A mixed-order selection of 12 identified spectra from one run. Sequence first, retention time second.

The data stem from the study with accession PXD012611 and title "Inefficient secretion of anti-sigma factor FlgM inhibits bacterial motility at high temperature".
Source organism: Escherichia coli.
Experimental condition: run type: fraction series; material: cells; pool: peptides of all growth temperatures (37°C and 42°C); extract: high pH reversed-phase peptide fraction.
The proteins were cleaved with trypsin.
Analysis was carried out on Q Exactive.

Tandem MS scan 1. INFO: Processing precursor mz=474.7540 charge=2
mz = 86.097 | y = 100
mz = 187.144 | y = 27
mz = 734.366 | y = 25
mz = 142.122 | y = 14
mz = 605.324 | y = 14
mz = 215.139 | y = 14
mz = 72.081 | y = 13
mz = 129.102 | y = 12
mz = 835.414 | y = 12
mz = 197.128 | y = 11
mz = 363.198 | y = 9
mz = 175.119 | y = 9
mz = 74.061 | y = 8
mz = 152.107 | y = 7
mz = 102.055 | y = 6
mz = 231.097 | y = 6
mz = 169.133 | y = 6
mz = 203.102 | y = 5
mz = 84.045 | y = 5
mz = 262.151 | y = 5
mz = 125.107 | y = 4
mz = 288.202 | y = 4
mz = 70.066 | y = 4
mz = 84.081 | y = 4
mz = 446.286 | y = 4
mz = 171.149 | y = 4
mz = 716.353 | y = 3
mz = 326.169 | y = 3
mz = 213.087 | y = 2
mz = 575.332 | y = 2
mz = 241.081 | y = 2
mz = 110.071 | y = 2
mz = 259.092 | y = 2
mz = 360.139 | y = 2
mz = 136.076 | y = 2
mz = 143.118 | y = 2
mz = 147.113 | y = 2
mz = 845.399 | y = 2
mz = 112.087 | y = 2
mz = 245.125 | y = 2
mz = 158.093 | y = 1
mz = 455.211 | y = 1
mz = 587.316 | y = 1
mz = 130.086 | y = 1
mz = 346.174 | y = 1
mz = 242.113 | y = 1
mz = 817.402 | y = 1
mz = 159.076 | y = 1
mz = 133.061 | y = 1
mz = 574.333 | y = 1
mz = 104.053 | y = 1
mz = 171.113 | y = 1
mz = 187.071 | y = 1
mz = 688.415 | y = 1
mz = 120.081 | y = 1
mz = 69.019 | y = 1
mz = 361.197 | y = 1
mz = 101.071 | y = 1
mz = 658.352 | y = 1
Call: LTEELTSR
Confidence in the match: firm
Marked peaks: y1 = 175.12, y2 = 262.15, y3 = 363.20, y5 = 605.32, y6 = 734.37, y7 = 835.41, b2 = 215.14, y1-NH3 = 158.09, y2-NH3 = 245.13, y3-NH3 = 346.17, y5-H2O = 587.32, y6-H2O = 716.35, y7-H2O = 817.40, b2-H2O = 197.13, b3-H2O = 326.17, b4-H2O = 455.21, a2 = 187.14, TE-CO internal = 203.10, TE-H2O internal = 213.09, TE internal = 231.10, EE-H2O internal = 241.08, EE internal = 259.09, TEE internal = 360.14, imm. T = 74.06, imm. E-H2O = 84.05, imm. L/I = 86.10, imm. E = 102.06, imm. R-NH3 = 112.09
Retention time: 21.5 min

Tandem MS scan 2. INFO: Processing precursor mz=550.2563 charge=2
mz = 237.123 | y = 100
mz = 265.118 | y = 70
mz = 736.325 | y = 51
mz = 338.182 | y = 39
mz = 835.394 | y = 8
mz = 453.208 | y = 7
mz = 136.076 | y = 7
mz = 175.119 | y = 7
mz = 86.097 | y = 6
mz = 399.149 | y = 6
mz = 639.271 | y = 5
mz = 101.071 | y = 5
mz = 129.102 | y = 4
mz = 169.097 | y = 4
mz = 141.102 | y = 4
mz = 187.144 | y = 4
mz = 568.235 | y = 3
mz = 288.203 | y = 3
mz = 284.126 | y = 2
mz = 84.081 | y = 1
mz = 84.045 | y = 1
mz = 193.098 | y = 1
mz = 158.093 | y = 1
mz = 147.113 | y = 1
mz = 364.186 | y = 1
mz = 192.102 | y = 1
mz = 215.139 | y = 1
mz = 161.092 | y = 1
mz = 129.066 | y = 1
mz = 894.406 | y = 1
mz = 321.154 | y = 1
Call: TYVPADDYR
Confidence in the match: firm
Marked peaks: y1 = 175.12, y2 = 338.18, y3 = 453.21, y4 = 568.24, y5 = 639.27, y6 = 736.33, y7 = 835.39, b2 = 265.12, b3 = 364.19, y1-NH3 = 158.09, y2-NH3 = 321.15, a2 = 237.12, PA-CO internal = 141.10, PA internal = 169.10, PAD internal = 284.13, PADD internal = 399.15, imm. Y = 136.08
Retention time: 25.3 min

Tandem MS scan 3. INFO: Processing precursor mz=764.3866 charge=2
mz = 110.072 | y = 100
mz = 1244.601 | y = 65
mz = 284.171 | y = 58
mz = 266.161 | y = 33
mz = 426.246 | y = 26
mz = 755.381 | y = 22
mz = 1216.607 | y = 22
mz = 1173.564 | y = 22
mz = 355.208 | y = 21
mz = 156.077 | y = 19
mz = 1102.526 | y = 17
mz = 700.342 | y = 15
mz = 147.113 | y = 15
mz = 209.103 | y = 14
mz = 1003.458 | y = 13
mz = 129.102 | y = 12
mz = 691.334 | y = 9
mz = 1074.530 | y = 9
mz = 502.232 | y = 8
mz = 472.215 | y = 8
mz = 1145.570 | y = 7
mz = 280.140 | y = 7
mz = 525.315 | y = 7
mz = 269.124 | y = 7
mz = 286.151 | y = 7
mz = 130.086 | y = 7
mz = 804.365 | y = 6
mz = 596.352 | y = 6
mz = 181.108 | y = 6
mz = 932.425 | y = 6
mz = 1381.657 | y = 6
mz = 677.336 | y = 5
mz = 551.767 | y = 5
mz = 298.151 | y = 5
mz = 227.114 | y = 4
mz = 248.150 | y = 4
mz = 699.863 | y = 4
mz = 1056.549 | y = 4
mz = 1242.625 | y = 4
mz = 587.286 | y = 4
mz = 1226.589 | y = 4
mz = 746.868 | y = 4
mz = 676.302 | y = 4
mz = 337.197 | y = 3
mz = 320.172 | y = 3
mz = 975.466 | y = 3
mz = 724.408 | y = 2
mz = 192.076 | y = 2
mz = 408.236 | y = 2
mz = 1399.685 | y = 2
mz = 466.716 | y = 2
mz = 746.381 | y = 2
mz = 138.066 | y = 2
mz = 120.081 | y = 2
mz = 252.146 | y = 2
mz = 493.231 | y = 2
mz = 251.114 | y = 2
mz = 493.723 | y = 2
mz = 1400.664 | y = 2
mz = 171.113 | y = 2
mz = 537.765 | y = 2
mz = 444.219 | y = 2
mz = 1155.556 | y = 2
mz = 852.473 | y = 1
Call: ERGEGFQQAVAAHK
Confidence in the match: firm
Marked peaks: y1 = 147.11, y2 = 284.17, y3 = 355.21, y4 = 426.25, y5 = 525.32, y6 = 596.35, y7 = 724.41, y8 = 852.47, y10 = 1056.55, y12 = 1242.63, y13^2+ = 699.86, b2 = 286.15, b4 = 472.22, b6 = 676.30, b7 = 804.37, b8 = 932.43, b8^2+ = 466.72, b9 = 1003.46, b9^2+ = 502.23, b10 = 1102.53, b10^2+ = 551.77, b11 = 1173.56, b11^2+ = 587.29, b12 = 1244.60, b13 = 1381.66, b13^2+ = 691.33, y1-H2O = 129.10, y1-NH3 = 130.09, y2-H2O = 266.16, y3-H2O = 337.20, y4-H2O = 408.24, b2-NH3 = 269.12, b9-H2O^2+ = 493.23, b9-NH3^2+ = 493.72, b11-H2O = 1155.56, b12-H2O = 1226.59, a4 = 444.22, a9 = 975.47, a10 = 1074.53, a11 = 1145.57, a12 = 1216.61, p-H2O^2+ = 755.38, AV internal = 171.11, AH-CO internal = 181.11, AH internal = 209.10, AAH internal = 280.14, imm. H = 110.07, imm. F = 120.08
Retention time: 17.7 min

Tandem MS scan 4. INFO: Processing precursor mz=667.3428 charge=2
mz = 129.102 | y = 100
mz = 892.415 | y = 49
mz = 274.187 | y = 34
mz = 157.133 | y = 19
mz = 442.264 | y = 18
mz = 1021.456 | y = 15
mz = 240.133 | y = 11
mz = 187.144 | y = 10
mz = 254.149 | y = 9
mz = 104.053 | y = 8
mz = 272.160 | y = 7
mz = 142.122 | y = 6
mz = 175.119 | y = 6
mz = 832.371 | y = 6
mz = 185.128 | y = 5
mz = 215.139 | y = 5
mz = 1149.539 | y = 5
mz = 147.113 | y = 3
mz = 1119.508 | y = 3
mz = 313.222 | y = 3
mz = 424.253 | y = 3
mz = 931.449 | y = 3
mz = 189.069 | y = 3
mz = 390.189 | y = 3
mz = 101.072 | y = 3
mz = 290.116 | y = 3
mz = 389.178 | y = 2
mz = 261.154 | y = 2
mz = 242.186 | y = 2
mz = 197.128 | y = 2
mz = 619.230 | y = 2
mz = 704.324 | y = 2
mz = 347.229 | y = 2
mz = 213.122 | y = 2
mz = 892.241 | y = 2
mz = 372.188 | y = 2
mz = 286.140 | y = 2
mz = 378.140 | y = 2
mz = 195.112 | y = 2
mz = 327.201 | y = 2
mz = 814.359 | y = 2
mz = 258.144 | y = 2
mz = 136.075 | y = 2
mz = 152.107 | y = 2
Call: ALKEPENYDVR
Confidence in the match: firm
Marked peaks: y1 = 175.12, y2 = 274.19, y7 = 892.42, y8 = 1021.46, y9 = 1149.54, b2 = 185.13, b3 = 313.22, b4 = 442.26, y3-NH3 = 372.19, y6-H2O^2+ = 389.18, b4-H2O = 424.25, b5-H2O^2+ = 261.15, a2 = 157.13, KE-H2O internal = 240.13, LK internal = 242.19, KE internal = 258.14, PENYD internal = 619.23, imm. Y = 136.08
Retention time: 21.8 min

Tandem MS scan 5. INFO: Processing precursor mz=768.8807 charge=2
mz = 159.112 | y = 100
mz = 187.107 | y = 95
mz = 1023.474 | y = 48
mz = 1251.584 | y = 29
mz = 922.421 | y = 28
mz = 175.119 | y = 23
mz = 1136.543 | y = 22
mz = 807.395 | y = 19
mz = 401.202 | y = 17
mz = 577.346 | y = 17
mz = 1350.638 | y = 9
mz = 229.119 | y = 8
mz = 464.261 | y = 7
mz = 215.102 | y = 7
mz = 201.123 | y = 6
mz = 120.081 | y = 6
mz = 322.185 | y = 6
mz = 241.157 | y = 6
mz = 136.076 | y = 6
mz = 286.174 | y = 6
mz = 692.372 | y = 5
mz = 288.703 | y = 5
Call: SVVDLTDDDIAAFR
Confidence in the match: firm
Marked peaks: y1 = 175.12, y2 = 322.19, y4 = 464.26, y5 = 577.35, y6 = 692.37, y7 = 807.40, y8 = 922.42, y9 = 1023.47, y10 = 1136.54, y11 = 1251.58, y12 = 1350.64, b2 = 187.11, b3 = 286.17, b4 = 401.20, a2 = 159.11, DL-CO internal = 201.12, VD internal = 215.10, DL internal = 229.12, imm. F = 120.08
Retention time: 64.9 min

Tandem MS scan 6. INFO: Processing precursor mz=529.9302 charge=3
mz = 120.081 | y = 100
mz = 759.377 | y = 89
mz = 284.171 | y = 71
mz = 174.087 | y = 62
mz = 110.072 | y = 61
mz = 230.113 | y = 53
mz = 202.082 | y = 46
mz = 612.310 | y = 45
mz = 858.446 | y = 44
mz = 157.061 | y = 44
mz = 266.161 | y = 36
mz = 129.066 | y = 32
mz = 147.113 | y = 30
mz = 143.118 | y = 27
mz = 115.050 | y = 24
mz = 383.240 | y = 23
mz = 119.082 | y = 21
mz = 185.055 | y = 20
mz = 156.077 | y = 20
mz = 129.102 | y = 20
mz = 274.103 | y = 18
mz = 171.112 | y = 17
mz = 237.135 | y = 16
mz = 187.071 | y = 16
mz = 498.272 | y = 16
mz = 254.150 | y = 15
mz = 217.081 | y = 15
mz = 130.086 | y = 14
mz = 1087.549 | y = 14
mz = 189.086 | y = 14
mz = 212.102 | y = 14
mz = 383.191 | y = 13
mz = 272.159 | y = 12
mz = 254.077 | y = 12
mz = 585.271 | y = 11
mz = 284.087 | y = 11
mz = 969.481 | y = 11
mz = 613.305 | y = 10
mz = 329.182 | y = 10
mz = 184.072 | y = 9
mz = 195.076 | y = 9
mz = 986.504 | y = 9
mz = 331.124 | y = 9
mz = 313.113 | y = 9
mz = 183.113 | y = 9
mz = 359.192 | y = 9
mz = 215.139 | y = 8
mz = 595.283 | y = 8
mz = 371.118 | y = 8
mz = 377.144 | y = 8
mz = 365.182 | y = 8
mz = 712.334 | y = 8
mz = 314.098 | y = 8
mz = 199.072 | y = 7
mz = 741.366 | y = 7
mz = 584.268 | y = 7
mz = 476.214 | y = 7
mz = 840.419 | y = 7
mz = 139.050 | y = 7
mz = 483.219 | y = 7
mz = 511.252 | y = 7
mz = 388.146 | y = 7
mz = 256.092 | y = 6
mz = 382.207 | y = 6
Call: NSEGLTQVFNDVHK
Confidence in the match: firm
Marked peaks: y1 = 147.11, y2 = 284.17, y3 = 383.24, y5 = 612.31, y6 = 759.38, y7 = 858.45, y8 = 986.50, y9 = 1087.55, b2 = 202.08, b3 = 331.12, b4 = 388.15, y1-H2O = 129.10, y1-NH3 = 130.09, y2-H2O = 266.16, y5-NH3 = 595.28, y6-H2O = 741.37, y8-NH3 = 969.48, b2-H2O = 184.07, b2-NH3 = 185.06, b3-H2O = 313.11, b3-NH3 = 314.10, b4-NH3 = 371.12, b5-H2O = 483.22, b6-H2O = 584.27, a2 = 174.09, GL-CO internal = 143.12, GL internal = 171.11, EG internal = 187.07, SE-CO internal = 189.09, SE-H2O internal = 199.07, TQ-H2O internal = 212.10, LT internal = 215.14, SE internal = 217.08, TQ internal = 230.11, VH internal = 237.14, GLT-H2O internal = 254.15, SEG-H2O internal = 256.09, GLT internal = 272.16, SEG internal = 274.10, TQV internal = 329.18, FND internal = 377.14, VFND internal = 476.21, imm. H = 110.07, imm. F = 120.08
Retention time: 45.2 min

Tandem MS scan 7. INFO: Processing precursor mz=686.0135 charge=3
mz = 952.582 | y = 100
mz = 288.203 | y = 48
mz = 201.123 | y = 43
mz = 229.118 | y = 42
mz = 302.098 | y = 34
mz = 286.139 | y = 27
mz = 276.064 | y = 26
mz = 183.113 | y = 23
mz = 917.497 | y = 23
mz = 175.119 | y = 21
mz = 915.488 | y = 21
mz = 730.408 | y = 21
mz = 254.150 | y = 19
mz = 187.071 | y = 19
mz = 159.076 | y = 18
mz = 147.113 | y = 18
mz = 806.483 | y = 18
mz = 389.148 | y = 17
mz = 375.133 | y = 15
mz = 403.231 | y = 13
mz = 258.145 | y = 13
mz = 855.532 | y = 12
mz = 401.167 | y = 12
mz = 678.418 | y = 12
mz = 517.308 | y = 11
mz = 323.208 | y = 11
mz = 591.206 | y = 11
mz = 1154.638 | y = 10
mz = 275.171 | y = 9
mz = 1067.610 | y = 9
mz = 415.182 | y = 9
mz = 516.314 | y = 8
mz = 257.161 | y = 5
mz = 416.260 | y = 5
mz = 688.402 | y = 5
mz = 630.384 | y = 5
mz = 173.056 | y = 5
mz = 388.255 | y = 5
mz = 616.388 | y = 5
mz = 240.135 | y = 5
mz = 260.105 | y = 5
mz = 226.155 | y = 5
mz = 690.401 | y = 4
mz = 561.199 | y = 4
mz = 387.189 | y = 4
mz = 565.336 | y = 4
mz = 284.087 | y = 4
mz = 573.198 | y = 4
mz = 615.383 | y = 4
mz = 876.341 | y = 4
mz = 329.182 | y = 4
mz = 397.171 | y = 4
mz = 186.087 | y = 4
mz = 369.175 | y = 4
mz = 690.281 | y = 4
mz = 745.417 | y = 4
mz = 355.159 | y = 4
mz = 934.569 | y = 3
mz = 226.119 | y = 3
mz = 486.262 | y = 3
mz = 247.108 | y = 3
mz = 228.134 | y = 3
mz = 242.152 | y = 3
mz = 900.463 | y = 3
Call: IDGEVC(+57.02)DLSDPPKLELQK
Confidence in the match: firm
Marked peaks: y1 = 147.11, y2 = 275.17, y3 = 388.26, y5 = 630.38, y7 = 855.53, y8 = 952.58, y9 = 1067.61, y10 = 1154.64, b2 = 229.12, b3 = 286.14, b4 = 415.18, y2-H2O = 257.16, y8-H2O = 934.57, b4-H2O = 397.17, a2 = 201.12, a3 = 258.15, a4 = 387.19, DGE-H2O internal = 284.09, DGE internal = 302.10, PPK internal = 323.21, VC(+57.02)D internal = 375.13, EVC(+57.02) internal = 389.15, DGEV internal = 401.17, PPKLE internal = 565.34, PPKLEL internal = 678.42
Retention time: 50.0 min

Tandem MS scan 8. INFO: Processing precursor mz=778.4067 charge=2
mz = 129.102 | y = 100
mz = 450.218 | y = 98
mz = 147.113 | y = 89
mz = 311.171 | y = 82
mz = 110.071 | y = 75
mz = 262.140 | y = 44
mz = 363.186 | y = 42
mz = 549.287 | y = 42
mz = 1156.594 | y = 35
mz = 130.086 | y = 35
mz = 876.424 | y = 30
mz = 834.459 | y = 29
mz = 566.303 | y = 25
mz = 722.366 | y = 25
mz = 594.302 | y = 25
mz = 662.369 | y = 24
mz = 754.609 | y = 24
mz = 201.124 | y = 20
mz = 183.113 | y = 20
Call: VTQAGHQATIVSTDK
Confidence in the match: firm
Marked peaks: y1 = 147.11, y2 = 262.14, y3 = 363.19, y4 = 450.22, y5 = 549.29, y6 = 662.37, y8 = 834.46, y11 = 1156.59, b2 = 201.12, b6 = 594.30, b7 = 722.37, y1-H2O = 129.10, y1-NH3 = 130.09, b2-H2O = 183.11, b3-H2O = 311.17, b9-H2O = 876.42, a6 = 566.30, imm. H = 110.07
Retention time: 16.3 min

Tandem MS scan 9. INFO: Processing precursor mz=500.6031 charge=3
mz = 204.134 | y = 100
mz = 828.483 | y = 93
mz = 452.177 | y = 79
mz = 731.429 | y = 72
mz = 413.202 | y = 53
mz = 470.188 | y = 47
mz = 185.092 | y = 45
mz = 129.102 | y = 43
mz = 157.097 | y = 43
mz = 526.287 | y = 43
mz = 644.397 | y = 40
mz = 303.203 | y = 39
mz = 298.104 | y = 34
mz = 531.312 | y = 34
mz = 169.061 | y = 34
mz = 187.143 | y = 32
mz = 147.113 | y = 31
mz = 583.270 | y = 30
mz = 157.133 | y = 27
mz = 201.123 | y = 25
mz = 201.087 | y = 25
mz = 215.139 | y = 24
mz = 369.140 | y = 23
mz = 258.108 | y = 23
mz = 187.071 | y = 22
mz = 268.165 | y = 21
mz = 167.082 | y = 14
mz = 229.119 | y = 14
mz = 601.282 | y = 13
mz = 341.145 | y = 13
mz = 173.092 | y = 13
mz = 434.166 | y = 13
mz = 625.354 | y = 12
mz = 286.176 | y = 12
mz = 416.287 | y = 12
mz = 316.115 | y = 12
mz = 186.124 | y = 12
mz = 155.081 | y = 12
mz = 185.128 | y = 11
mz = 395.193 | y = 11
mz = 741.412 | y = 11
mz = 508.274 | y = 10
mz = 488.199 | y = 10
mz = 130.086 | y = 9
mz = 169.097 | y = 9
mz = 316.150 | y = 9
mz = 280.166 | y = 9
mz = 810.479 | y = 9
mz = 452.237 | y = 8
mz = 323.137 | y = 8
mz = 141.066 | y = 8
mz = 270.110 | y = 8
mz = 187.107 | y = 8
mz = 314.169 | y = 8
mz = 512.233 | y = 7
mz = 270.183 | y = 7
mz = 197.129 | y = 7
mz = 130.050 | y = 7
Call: EGEATLAPSLDLVGK
Confidence in the match: firm
Marked peaks: y1 = 147.11, y2 = 204.13, y3 = 303.20, y4 = 416.29, y5 = 531.31, y6 = 644.40, y7 = 731.43, y8 = 828.48, b2 = 187.07, b3 = 316.12, b5 = 488.20, b6 = 601.28, y1-H2O = 129.10, y1-NH3 = 130.09, y2-H2O = 186.12, y2-NH3 = 187.11, y3-NH3 = 286.18, y8-H2O = 810.48, b2-H2O = 169.06, b3-H2O = 298.10, b4-H2O = 369.14, b5-H2O = 470.19, b6-H2O = 583.27, AT-H2O internal = 155.08, VG internal = 157.10, LA-CO internal = 157.13, PS-H2O internal = 167.08, AP internal = 169.10, AT internal = 173.09, PS internal = 185.09, LA internal = 185.13, TL-CO internal = 187.14, TL-H2O internal = 197.13, EA internal = 201.09, SL internal = 201.12, TL internal = 215.14, LD internal = 229.12, GEA internal = 258.11, LVG internal = 270.18, SLD internal = 316.15, PSLD internal = 413.20, PSLDL internal = 526.29, PSLDLV internal = 625.35
Retention time: 59.0 min

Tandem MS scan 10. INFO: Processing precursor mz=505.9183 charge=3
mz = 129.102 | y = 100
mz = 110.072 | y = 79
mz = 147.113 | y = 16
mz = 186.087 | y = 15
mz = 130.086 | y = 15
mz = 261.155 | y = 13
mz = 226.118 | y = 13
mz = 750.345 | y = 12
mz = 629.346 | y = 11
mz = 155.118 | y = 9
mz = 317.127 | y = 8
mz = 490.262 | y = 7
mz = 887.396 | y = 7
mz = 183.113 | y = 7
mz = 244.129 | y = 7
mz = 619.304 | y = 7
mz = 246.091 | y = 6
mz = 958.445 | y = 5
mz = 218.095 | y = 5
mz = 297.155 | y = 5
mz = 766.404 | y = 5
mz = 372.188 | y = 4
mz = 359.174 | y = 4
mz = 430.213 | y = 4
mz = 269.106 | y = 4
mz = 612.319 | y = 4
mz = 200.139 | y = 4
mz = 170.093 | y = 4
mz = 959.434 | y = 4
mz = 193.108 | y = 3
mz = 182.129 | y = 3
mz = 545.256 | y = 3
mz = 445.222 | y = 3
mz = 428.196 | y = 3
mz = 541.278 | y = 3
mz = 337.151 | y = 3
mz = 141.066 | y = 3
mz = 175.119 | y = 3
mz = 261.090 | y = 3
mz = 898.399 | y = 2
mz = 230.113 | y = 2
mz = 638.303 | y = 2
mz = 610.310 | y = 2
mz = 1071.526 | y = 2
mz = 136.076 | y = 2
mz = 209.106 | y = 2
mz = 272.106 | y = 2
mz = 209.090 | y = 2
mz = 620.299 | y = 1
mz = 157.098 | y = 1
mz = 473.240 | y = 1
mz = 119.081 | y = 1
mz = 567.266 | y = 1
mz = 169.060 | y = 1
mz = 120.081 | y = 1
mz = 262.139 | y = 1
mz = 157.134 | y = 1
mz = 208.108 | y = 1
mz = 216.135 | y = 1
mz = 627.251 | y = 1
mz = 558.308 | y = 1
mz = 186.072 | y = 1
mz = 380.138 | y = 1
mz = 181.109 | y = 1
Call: KANMLAHMETQNK
Confidence in the match: firm
Marked peaks: y1 = 147.11, y2 = 261.16, y4 = 490.26, y5 = 619.30, y6 = 750.35, y7 = 887.40, y8 = 958.45, y9 = 1071.53, b2 = 200.14, b4 = 445.22, b5 = 558.31, b6 = 629.35, b7 = 766.40, y1-H2O = 129.10, y1-NH3 = 130.09, y2-NH3 = 244.13, y3-NH3 = 372.19, y4-NH3 = 473.24, b2-H2O = 182.13, b2-NH3 = 183.11, b3-NH3 = 297.16, b4-NH3 = 428.20, b5-NH3 = 541.28, b6-NH3 = 612.32, AN internal = 186.09, NM-CO internal = 218.10, TQ internal = 230.11, NM internal = 246.09, ME internal = 261.09, HM internal = 269.11, ANM internal = 317.13, NML internal = 359.17, ANML internal = 430.21, imm. H = 110.07
Retention time: 17.9 min

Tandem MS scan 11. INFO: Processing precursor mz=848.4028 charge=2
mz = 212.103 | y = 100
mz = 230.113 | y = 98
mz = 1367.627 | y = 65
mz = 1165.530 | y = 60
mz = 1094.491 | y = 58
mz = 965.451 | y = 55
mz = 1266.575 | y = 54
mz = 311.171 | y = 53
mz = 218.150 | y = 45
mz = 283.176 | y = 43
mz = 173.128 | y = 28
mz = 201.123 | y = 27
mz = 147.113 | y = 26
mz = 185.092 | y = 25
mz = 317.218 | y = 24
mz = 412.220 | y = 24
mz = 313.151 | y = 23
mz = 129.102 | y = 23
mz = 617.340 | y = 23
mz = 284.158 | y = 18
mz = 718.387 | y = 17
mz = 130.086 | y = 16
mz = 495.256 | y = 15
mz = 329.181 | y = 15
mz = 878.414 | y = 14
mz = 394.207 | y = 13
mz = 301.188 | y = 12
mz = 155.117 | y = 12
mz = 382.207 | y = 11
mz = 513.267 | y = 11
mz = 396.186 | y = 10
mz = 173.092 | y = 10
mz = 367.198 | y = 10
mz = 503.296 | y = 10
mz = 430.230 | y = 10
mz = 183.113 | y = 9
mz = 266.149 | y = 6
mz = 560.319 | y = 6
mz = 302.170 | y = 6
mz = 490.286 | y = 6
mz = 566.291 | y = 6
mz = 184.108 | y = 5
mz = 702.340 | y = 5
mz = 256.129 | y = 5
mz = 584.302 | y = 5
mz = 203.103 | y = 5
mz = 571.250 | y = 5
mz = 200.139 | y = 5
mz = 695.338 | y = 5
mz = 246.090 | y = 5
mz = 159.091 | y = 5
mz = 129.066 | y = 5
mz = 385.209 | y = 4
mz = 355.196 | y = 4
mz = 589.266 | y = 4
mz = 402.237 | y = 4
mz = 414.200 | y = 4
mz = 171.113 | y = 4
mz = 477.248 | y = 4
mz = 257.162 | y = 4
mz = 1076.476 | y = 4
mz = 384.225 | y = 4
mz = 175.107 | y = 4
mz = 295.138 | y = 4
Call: GATVTTAESC(+57.02)TGGWVAK
Confidence in the match: firm
Marked peaks: y1 = 147.11, y2 = 218.15, y3 = 317.22, y4 = 503.30, y5 = 560.32, y6 = 617.34, y7 = 718.39, y8 = 878.41, y9 = 965.45, y10 = 1094.49, y11 = 1165.53, y12 = 1266.58, y13 = 1367.63, b2 = 129.07, b3 = 230.11, b4 = 329.18, b5 = 430.23, y1-H2O = 129.10, y1-NH3 = 130.09, y2-H2O = 200.14, y2-NH3 = 201.12, y10-H2O = 1076.48, b3-H2O = 212.10, b4-H2O = 311.17, b5-H2O = 412.22, b6-H2O = 513.27, b7-H2O = 584.30, a4 = 301.19, a5 = 402.24, VA internal = 171.11, AT internal = 173.09, TT-CO internal = 175.11, TT-H2O internal = 185.09, TT internal = 203.10, TVT-H2O internal = 284.16, TVT internal = 302.17, imm. W = 159.09
Retention time: 35.4 min

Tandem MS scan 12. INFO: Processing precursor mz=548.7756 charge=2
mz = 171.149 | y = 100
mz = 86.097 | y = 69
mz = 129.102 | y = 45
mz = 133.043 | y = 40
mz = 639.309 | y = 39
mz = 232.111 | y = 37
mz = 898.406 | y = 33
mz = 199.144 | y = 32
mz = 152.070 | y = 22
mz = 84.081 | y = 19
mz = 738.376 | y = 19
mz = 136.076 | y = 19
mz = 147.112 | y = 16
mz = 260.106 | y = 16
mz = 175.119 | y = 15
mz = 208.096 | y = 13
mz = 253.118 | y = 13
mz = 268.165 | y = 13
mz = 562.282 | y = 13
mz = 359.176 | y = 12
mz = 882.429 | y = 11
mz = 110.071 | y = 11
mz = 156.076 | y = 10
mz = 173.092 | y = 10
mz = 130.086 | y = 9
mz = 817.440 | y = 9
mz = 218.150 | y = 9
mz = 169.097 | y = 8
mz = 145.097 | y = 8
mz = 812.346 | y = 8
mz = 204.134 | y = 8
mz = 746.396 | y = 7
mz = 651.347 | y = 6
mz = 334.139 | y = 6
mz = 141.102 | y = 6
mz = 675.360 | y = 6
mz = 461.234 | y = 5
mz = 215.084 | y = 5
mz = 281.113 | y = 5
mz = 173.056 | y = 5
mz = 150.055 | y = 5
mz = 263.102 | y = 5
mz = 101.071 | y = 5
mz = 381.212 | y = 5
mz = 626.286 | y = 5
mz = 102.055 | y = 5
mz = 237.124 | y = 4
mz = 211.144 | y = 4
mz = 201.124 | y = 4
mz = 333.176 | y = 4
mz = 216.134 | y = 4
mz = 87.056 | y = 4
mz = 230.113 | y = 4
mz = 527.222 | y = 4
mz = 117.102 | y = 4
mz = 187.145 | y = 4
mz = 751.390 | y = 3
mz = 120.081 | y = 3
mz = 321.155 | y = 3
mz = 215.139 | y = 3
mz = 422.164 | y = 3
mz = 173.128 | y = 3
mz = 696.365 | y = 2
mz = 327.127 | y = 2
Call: VVC(+57.02)VGSNYAK
Confidence in the match: firm
Marked peaks: y1 = 147.11, y2 = 218.15, y3 = 381.21, y6 = 639.31, y7 = 738.38, y8 = 898.41, b2 = 199.14, b3 = 359.18, y1-H2O = 129.10, y1-NH3 = 130.09, y2-NH3 = 201.12, a2 = 171.15, GSNY internal = 422.16, imm. K-NH3 = 84.08, imm. N = 87.06, imm. C(cam) = 133.04, imm. Y = 136.08
Retention time: 21.5 min